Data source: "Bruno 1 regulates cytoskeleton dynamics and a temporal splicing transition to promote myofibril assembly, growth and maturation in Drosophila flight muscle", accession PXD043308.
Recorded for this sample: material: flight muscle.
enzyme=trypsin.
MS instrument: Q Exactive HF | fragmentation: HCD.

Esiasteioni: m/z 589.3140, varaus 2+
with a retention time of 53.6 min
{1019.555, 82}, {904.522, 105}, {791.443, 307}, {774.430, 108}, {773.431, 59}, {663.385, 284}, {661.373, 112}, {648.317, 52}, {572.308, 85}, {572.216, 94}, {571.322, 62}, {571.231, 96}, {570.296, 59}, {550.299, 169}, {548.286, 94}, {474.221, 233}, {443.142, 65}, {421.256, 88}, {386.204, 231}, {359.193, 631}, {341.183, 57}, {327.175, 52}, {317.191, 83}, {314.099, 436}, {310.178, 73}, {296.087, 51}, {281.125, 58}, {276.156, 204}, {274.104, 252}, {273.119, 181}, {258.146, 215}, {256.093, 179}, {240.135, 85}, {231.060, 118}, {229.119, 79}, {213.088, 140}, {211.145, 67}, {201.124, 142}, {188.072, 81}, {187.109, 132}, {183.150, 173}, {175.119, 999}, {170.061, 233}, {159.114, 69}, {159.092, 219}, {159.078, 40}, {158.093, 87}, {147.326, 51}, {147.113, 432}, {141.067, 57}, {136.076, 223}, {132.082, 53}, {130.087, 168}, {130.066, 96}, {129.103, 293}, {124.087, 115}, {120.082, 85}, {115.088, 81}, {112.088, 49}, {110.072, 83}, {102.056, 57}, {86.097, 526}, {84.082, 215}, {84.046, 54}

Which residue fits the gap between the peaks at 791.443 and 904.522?
Observed difference: 113.079. Matching residue: leucine or isoleucine (L/I). Residue mass: 113.084.

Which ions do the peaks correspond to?
175.119 y1+, 421.256 y3+, 550.299 y4+, 663.385 y5+, 791.443 y6+, 904.522 y7+, 1019.555 y8+, 159.078 b2+, 274.104 b3+, 158.093 y1-NH3+, 773.431 y6-H2O+, 141.067 b2-H2O+, 256.093 b3-H2O+, 84.046 imm. E-H2O, 86.097 imm. L/I, 102.056 imm. E, 112.088 imm. R-NH3, 120.082 imm. F

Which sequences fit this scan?
ASDIQLEFVR
Posterior probability: 99%
Other candidates: none found

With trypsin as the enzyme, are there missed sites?
Zero missed sites.

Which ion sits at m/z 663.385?
The identity of the m/z 663.385 peak is y5+: the last 5 residues (LEFVR), charge 1+.

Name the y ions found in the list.
y1, y3, y4, y5, y6, y7 and y8.

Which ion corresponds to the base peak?
The peak at m/z 175.119 is the ion y1+, which here means the last residue (R), charge 1+.